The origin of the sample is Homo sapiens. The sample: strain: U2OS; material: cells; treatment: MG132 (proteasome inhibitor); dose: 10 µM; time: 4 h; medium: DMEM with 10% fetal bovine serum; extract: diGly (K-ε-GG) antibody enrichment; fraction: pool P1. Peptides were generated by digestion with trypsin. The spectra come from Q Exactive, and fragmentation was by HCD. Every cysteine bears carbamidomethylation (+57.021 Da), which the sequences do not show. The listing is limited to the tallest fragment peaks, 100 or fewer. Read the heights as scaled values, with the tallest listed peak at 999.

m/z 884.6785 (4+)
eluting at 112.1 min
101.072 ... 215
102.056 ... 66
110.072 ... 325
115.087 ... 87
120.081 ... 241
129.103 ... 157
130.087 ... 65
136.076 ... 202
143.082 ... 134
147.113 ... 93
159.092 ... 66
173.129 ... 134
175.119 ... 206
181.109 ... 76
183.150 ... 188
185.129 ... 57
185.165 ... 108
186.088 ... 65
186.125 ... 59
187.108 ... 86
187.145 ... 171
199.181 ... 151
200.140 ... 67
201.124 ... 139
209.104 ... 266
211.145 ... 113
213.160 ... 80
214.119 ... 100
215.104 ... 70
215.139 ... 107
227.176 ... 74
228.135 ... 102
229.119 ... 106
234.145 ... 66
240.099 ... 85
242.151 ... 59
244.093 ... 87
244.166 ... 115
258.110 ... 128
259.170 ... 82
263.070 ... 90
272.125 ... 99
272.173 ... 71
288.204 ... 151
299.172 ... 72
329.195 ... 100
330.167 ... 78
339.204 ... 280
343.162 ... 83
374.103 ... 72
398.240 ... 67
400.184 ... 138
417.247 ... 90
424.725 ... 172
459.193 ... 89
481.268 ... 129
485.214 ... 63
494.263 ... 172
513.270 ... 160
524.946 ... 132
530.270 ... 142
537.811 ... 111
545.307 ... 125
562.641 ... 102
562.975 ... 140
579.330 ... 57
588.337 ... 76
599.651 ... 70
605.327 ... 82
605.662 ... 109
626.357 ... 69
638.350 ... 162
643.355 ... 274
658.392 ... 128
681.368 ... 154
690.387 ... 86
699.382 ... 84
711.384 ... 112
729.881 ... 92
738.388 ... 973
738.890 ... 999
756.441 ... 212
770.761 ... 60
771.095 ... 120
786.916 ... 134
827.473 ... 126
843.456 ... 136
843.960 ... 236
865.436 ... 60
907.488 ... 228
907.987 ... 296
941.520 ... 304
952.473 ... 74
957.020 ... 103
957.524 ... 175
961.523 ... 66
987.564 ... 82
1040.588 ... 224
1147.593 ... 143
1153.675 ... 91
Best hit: AAEQILEDM(+15.99)ITIDVENVMEDICSK(+114.04)LQEIR [0.50] / AAEQILEDMITIDVENVM(+15.99)EDICSK(+114.04)LQEIR [0.40]
Positional isomers that this scan does not fully resolve.
What each peak is (top candidate): 175.119 is y1, 288.204 is y2, 417.247 is y3, 545.307 is y4, 658.392 is y5, 987.564 is y7, 1147.593 is y8, 143.082 is b2, 272.125 is b3, 400.184 is b4, 513.270 is b5, 626.357 is b6, 115.087 is a2, 101.072 is Imm-Q, 102.056 is Imm-E